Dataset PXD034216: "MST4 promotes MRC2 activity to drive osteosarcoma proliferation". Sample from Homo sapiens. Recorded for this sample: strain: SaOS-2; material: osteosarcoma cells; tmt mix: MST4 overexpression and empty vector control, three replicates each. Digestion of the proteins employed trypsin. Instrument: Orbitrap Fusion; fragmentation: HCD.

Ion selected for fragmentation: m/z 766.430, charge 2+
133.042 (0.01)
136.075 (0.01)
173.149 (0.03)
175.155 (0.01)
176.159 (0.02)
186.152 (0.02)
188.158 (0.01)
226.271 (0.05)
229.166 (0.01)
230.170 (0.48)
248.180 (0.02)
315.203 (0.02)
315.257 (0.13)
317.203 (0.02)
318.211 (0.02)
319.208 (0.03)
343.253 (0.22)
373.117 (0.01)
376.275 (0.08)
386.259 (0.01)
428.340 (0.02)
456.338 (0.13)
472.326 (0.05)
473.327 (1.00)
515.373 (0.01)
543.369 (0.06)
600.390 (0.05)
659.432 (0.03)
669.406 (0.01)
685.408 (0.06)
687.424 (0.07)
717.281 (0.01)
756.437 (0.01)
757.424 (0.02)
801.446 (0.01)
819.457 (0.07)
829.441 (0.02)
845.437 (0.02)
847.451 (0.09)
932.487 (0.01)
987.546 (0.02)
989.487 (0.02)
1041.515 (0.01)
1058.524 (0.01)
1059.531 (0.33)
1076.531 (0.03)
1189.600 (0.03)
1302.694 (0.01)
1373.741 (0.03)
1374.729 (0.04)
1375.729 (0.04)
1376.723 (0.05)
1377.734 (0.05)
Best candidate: (tmt)-ILSGSC(cam)PDPK(tmt) - 0.99
Mods: a TMT 6/10/11-plex tag on the N-terminus, carbamidomethylation on C6 and a TMT 6/10/11-plex tag on K10; Intensity explained: 82%; Source protein: Deubiquitinating protein VCPIP1 (VCPIP1, Q96JH7); Species: Homo sapiens; Neutral mass: 1530.845 Da; Residues whose order the peaks leave open: P7-D8
Marked peaks: 133.042: imm. C(cam), 230.170: cleaved tag, 315.257: a1, 343.253: b1, 373.117: internal C(cam)PD, 376.275: y1, 428.340: a2, 456.338: b2, 473.327: y2, 515.373: a3, 543.369: b3, 600.390: b4, 669.406: b5-H2O, 685.408: y4, 687.424: b5, 757.424: p-H2O^2+, 819.457: a6, 829.441: b6-H2O, 845.437: y5, 847.451: b6, 989.487: y7, 1041.515: b8-H2O, 1059.531: b8, 1076.531: y8, 1189.600: y9